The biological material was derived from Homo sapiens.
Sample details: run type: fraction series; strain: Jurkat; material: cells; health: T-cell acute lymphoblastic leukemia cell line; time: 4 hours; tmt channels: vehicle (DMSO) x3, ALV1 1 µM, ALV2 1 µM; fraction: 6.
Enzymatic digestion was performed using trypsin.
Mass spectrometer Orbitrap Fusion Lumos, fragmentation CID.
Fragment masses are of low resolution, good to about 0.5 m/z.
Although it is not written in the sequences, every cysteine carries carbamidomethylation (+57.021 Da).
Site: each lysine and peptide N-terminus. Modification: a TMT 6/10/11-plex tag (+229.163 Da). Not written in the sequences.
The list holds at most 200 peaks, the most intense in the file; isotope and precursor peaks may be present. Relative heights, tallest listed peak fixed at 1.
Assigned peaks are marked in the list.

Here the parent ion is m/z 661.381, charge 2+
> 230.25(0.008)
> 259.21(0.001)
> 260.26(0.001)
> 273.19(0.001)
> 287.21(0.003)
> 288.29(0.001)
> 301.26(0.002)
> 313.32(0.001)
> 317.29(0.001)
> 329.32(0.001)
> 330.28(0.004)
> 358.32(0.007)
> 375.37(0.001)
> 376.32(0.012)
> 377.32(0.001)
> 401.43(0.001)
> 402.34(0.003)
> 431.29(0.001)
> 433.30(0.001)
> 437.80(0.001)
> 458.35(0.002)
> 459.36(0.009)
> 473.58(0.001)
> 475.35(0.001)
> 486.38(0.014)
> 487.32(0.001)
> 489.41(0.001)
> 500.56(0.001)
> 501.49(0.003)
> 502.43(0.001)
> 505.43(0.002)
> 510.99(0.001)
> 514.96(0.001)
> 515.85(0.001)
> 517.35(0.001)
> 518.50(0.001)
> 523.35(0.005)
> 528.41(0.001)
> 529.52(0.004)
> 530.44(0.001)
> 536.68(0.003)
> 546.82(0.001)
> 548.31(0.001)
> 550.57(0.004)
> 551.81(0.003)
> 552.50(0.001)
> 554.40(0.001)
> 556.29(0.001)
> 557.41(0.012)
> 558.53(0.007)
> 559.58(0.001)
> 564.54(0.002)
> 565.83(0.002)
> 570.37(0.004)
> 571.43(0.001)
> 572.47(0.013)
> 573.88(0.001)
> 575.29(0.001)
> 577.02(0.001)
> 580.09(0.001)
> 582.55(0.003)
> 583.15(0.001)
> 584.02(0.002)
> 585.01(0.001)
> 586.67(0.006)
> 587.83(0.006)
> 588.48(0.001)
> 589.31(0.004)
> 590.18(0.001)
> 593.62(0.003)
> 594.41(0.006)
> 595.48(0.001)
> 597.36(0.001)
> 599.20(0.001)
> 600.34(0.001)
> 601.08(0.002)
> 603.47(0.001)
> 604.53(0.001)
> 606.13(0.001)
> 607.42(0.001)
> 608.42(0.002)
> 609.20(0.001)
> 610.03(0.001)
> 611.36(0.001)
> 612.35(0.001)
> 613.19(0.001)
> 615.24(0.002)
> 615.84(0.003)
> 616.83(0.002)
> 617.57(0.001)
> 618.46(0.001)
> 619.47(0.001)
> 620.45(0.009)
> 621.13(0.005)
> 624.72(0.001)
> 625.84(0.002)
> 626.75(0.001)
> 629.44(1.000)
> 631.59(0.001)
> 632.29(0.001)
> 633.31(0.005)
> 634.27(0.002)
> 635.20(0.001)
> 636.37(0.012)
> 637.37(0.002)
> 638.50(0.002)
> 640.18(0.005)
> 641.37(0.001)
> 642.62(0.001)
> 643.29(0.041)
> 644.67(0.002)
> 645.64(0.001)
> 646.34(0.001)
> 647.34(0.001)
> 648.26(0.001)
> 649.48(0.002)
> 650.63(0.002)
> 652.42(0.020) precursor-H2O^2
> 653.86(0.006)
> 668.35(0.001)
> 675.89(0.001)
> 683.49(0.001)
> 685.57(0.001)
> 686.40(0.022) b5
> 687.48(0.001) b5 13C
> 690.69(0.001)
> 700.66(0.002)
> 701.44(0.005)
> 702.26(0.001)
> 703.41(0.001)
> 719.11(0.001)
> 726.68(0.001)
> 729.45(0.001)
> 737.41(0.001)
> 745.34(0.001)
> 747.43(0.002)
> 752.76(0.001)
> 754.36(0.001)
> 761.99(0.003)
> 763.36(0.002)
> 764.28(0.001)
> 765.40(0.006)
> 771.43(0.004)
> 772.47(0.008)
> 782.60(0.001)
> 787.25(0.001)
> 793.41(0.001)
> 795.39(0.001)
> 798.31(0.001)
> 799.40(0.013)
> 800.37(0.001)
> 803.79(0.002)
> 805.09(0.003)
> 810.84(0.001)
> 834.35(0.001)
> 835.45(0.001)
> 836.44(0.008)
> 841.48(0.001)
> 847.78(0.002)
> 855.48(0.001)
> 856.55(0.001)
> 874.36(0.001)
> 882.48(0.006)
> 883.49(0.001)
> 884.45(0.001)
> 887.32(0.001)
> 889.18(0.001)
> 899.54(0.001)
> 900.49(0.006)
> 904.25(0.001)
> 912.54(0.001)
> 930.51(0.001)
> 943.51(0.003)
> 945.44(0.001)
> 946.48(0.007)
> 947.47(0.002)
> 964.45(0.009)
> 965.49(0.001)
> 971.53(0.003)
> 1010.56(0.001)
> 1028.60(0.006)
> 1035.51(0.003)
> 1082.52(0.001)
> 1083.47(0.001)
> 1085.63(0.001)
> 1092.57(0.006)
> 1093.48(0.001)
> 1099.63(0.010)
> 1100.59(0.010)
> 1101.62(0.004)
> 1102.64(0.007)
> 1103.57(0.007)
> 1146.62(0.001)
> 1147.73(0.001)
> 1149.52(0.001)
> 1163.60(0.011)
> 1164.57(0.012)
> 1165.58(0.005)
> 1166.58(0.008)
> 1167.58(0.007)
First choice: GAQAELM[Oxidation]K - 80% or AQQELM[Oxidation]K - 5%
Measured neutral mass: 1320.747 Da